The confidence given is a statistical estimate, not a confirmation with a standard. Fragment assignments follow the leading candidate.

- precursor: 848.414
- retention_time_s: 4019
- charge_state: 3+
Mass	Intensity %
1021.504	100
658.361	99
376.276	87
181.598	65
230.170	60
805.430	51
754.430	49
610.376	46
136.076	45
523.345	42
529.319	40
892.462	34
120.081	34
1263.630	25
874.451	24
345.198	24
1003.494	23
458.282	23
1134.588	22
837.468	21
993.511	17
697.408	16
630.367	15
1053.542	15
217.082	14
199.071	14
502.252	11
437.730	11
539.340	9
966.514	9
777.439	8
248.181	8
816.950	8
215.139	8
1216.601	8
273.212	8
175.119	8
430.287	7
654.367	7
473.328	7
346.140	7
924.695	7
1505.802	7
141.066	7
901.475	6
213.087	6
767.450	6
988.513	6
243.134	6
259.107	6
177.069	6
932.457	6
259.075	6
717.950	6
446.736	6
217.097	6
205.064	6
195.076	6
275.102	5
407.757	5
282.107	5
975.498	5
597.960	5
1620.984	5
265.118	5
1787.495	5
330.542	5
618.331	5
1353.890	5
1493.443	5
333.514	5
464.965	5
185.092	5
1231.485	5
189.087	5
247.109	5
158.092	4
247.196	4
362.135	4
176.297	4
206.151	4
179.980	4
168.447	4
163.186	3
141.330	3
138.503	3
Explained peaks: immonium F 120.081 | immonium Y 136.076 | int M[+15.9949]G-28 177.069 | int SE-28 189.087 | int SE-18 199.071 | int M[+15.9949]G 205.064 | int EL-28 215.139 | int SE 217.082 | cleaved tag 230.170 | int EL 243.134 | b1 345.198 | y1 376.276 | a2 430.287 | b2 458.282 | y2 523.345 | b3 529.319 | y3 610.376 | a4 630.367 | b4 658.361 | y4 697.408 | y5 754.430 | a5 777.439 | b5 805.430 | y6-64 837.468 | b6-18 874.451 | b6 892.462 | y7-64 966.514 | a7 993.511 | b7-18 1003.494 | b7 1021.504 | y8-64 1053.542 | b8 1134.588 | y9-64 1216.601 | b9 1263.630
Suggested sequence: [+229.1629]-DLAEFSELEYSEM[+15.9949]GSSFK[+229.1629] (99%)
Modifications: a TMT 6/10/11-plex tag on the N-terminus, oxidation on M13 and a TMT 6/10/11-plex tag on K18 | Elemental formula: C107[13C]8H173N21[15N]2O39S | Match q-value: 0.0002 | Protein match: Reticulon-4 (Rtn4, Q9JK11) | Location: 276-293 | Taxon: Rattus norvegicus | Stretches of unproven order: Y10-M13

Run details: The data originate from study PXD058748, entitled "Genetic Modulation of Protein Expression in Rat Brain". Source organism: Rattus norvegicus. The sample: material: whole brain. The protease used was trypsin. Measured on Orbitrap Fusion (HCD).